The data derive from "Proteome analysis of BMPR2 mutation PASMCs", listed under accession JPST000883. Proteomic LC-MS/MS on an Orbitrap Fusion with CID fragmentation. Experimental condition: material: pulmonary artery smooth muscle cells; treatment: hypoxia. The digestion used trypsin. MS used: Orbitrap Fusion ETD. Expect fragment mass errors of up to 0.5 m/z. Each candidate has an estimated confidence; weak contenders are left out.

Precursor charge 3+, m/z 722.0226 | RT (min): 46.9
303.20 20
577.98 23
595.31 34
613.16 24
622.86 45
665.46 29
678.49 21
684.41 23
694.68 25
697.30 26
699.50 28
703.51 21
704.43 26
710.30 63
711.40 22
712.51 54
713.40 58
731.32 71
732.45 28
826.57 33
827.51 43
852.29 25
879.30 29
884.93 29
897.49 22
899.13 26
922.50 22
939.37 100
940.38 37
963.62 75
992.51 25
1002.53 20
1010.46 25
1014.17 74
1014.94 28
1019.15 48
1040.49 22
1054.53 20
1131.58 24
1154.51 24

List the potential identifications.
HTESLESLLSKSQEYEQR
Match confidence: 99%
Other possibilities: none

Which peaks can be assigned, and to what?
m/z 939.37: y7
m/z 963.62: y16++
m/z 1014.17: y17++
m/z 940.38: y7 M+1
m/z 595.31: y4
m/z 879.30: b8-H2O
m/z 899.13: y15++
m/z 697.30: b6
m/z 852.29: y6
m/z 992.51: b9-H2O
m/z 1010.46: b9
m/z 1154.51: y9
m/z 613.16: b11++
m/z 577.98: y9++
m/z 897.49: b8
m/z 303.20: y2

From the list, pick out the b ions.
b6, b8, b9 and b11.